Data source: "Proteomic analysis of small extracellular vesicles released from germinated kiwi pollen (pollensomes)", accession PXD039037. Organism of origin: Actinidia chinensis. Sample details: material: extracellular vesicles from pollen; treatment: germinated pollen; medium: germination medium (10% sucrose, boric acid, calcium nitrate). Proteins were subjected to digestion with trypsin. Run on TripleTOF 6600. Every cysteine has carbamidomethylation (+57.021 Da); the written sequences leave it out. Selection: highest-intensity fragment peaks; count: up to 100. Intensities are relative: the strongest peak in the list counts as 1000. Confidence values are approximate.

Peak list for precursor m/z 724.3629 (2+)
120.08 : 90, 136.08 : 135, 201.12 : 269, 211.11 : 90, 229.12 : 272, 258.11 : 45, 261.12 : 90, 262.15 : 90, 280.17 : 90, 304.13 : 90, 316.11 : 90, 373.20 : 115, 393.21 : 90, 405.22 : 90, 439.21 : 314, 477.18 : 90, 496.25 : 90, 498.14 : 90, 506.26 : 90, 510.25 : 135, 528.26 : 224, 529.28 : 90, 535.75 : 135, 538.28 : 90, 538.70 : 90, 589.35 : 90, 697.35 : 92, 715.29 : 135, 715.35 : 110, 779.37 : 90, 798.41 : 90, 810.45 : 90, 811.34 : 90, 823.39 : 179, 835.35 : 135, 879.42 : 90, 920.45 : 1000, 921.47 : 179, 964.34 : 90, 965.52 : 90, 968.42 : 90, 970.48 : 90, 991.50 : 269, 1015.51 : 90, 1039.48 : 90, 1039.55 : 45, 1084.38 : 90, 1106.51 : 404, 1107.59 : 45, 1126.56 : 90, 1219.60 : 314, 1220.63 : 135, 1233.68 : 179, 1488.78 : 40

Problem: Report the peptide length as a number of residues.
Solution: 13 amino acid residues.

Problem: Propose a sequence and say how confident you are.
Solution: EVLDAPSVMDMIK, very strong, 99%

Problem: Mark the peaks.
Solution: a2+ at 201.12, b2-H2O+ at 211.11, b2+ at 229.12, b4-H2O+ at 439.21, y9++ at 496.25, y4+ at 506.26, b5-H2O+ at 510.25, b5+ at 528.26, parent-H2O++ at 715.35, y7+ at 823.39, y8+ at 920.45, y9+ at 991.50, b10-H2O+ at 1039.48, y10+ at 1106.51, y11+ at 1219.60

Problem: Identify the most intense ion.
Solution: At m/z 920.45 the ion is y8+, which denotes the last 8 residues (PSVMDMIK), charge 1+.